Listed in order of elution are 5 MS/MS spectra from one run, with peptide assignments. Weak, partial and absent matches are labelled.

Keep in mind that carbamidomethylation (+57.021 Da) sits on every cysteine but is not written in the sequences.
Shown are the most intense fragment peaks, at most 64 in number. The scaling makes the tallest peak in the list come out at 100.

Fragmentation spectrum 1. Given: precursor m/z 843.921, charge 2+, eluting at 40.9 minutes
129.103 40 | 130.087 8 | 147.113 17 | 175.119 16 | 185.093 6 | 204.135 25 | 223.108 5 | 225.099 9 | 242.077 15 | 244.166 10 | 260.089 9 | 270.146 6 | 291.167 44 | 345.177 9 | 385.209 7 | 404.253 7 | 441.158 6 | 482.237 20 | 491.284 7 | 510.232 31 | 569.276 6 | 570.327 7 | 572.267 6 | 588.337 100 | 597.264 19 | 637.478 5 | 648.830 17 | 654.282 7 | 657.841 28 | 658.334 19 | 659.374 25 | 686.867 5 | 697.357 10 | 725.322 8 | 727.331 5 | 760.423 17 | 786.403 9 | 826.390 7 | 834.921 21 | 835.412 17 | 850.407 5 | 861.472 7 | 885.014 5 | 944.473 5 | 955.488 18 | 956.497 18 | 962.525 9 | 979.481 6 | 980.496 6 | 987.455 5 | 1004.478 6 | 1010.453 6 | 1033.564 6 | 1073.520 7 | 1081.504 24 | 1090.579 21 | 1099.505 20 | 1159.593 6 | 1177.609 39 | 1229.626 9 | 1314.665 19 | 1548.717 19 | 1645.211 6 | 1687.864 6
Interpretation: DSGIHSGATTTAPSLSGK
Certainty: 0.99
Fragment annotation:
y(6): 588.337
y(3): 291.167
y(1)-18: 129.103
y(13): 1177.609
b(5): 510.232
y(14)^2+: 657.841
y(2): 204.135
y(7): 659.374
b(12)-18: 1081.504
y(12): 1090.579
parent-18^2+: 834.921
a(5): 482.237
b(12): 1099.505
b(6): 597.264
y(14): 1314.665
parent-17^2+: 835.412
y(14)-18^2+: 648.830
y(8): 760.423
y(1): 147.113
b(3)-18: 242.077
y(10): 962.525
internal-HS: 225.099
y(17)^2+: 786.403
b(3): 260.089
internal-SLSG: 345.177
y(1)-17: 130.087
b(8): 725.322
y(9): 861.472
y(5): 491.284
y(4): 404.253
y(6)-18: 570.327
internal-PSLS: 385.209
b(7): 654.282
internal-TAP: 270.146
y(11): 1033.564
b(11)-18: 1010.453
y(13)-18: 1159.593
internal-PS: 185.093

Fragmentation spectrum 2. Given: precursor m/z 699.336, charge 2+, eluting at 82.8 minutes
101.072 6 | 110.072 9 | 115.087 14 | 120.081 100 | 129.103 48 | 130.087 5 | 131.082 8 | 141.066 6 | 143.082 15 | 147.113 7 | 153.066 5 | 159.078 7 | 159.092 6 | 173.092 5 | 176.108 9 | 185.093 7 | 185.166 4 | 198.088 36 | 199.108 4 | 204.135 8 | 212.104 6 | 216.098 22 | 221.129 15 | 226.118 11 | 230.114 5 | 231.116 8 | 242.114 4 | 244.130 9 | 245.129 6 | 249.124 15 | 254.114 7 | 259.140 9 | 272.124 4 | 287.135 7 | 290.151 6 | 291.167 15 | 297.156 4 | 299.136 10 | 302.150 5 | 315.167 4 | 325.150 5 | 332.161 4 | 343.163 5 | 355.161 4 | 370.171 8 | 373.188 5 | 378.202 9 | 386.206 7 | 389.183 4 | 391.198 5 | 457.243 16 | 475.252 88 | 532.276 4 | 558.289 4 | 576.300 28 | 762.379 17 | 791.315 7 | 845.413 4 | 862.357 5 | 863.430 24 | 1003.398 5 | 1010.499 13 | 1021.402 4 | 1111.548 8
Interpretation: (carb)-SGVTFTWTPSSGK
Certainty: 0.90
Fragment annotation:
immonium F: 120.081
y(5): 475.252
y(1)-18: 129.103
y(6): 576.300
y(8): 863.430
y(7): 762.379
y(5)-18: 457.243
internal-TF-28: 221.129
y(3): 291.167
internal-TF: 249.124
y(9): 1010.499
a(3): 259.140
y(4): 378.202
y(10): 1111.548
b(4)-18: 370.171
y(2): 204.135
y(1): 147.113
b(3): 287.135
internal-PSS-18: 254.114
internal-PS: 185.093
immonium W: 159.092
y(1)-17: 130.087
internal-TWT: 389.183
y(6)-18: 558.289
internal-TP: 199.108
internal-PSS: 272.124
y(8)-18: 845.413

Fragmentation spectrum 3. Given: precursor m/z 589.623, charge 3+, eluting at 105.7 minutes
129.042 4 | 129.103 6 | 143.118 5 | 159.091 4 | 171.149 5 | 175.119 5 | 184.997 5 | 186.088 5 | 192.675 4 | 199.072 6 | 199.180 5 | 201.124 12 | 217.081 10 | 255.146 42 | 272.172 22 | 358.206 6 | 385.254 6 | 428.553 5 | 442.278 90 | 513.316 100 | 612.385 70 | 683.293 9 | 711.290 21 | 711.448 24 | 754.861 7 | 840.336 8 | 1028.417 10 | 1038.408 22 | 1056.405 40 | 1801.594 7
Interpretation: QDHCGIESEVVAGIPR
Certainty: 0.99
Fragment annotation:
y(5): 513.316
y(4): 442.278
y(6): 612.385
y(2)-17: 255.146
b(9): 1056.405
y(7): 711.448
y(2): 272.172
b(6): 711.290
internal-ES: 217.081
a(9): 1028.417
b(13)-17^2+: 683.293
b(7): 840.336
internal-ES-18: 199.072
y(3): 385.254
y(1): 175.119

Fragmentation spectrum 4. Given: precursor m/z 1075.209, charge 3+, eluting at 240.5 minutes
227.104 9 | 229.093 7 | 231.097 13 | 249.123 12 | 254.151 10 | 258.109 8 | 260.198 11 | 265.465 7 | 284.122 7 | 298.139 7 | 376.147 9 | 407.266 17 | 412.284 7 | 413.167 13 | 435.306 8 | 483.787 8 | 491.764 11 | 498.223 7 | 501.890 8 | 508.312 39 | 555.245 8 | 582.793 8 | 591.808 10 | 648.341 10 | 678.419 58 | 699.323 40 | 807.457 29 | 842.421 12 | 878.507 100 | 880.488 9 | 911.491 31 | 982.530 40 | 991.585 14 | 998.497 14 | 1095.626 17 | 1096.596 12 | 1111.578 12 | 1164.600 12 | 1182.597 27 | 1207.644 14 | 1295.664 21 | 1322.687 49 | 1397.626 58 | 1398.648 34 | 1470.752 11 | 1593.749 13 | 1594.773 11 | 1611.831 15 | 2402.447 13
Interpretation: AEPEADKGTVLALTENNFDDTIAEGITFIK via the M+1 peak
Certainty: 0.80
Alternatives: AEPEADKGTVLALTEN(deam)NFDDTIAEGITFIK 0.05
Fragment annotation, assuming the first:
y(8): 878.507
y(6): 678.419
y(12): 1322.687
y(4): 508.312
y(7): 807.457
b(12): 1182.597
b(13): 1295.664
y(3): 407.266
b(10): 998.497
y(11): 1207.644
y(9): 991.585
internal-PEAD: 413.167
internal-TE: 231.097
internal-TF: 249.123
b(12)-18: 1164.600
b(11): 1111.578
y(2): 260.198
b(12)^2+: 591.808
b(13)^2+: 648.341
internal-EP: 227.104
internal-AEG: 258.109
b(12)-18^2+: 582.793
b(5): 498.223
internal-NN: 229.093
b(3): 298.139

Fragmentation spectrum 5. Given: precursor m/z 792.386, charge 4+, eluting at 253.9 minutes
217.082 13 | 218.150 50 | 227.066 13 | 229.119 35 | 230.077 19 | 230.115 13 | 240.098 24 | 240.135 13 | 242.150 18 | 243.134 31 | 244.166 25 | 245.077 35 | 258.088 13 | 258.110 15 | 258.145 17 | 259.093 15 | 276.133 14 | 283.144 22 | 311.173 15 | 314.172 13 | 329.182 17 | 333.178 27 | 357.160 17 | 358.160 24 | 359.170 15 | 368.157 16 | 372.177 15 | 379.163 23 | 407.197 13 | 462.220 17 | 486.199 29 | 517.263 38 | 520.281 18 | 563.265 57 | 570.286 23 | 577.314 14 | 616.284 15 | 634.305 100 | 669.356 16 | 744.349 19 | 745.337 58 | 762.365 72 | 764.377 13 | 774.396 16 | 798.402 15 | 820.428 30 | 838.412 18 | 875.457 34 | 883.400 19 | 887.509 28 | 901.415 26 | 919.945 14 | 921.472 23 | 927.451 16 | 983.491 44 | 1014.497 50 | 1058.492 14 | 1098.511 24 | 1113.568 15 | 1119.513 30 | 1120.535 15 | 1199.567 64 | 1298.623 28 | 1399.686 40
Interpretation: AKEPCVESLVSQYFQTVTDYGKDLMEK via the M+1 peak
Certainty: 0.90
Fragment annotation:
y(10): 1199.567
b(9): 1014.497
y(8): 983.491
y(12): 1399.686
y(7): 820.428
y(11): 1298.623
b(8): 901.415
y(9): 1098.511
internal-SQY: 379.163
b(8)-18: 883.400
y(4): 520.281
y(2)-18: 258.145
internal-PCV: 357.160
b(3): 329.182
b(3)-18: 311.173
b(10): 1113.568
y(3): 407.197
y(13)^2+: 764.377

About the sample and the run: The sample was taken from Homo sapiens. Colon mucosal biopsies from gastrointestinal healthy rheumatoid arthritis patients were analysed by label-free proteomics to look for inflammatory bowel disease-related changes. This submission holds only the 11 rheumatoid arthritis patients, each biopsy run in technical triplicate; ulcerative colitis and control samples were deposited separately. Recorded for this sample: material: colon mucosa biopsy; clinical group: rheumatoid arthritis, gastrointestinal healthy; method: label-free LC-MS/MS, Q Exactive Plus, positive DDA. Fragmentation: HCD.